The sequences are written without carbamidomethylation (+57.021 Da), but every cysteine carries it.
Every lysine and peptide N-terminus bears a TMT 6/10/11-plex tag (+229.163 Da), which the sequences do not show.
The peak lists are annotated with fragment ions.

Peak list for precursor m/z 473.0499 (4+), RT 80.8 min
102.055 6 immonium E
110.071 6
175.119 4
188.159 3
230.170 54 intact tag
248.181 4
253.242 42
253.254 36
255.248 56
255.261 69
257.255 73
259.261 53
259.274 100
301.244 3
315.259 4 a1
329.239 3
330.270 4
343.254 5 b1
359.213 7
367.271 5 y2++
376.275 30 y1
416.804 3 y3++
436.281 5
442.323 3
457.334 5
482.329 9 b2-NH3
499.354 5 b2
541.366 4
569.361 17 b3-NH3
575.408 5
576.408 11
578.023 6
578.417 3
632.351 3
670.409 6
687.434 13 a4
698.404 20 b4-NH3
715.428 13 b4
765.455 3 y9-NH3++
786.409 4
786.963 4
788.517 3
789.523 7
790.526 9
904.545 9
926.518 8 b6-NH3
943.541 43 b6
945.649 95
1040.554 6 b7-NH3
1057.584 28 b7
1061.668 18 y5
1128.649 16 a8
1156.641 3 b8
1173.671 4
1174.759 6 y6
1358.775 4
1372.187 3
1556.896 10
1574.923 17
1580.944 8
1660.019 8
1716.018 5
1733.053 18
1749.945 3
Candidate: LRSEIDNVKK, confident
Mods: only the fixed ones | Molecular formula: C75[13C]12H152N19[15N]3O23 | Monoisotopic mass: 1888.1714 Da | Share of listed intensity explained: 30% | Cleavages seen: 8 of 9 | Source protein: Keratin, type II cytoskeletal 1 (KRT1, P04264) | Position in protein: 408-417 | Organism: Homo sapiens | Neutral mass: 1888.170 Da | Order not fixed by the main ion series: S3-E4

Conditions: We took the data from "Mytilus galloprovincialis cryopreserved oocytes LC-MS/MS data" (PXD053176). The biological source of the sample is Mytilus galloprovincialis. Conditions of this sample: material: oocytes; multiplexed conditions: seawater control, DMSO 1.5 M, ethylene glycol 1.5 M, each cryoprotectant with flash freezing or monitored slow freezing; fraction: 5. Protein digestion was performed with trypsin. Analysis was carried out on LTQ Orbitrap Elite.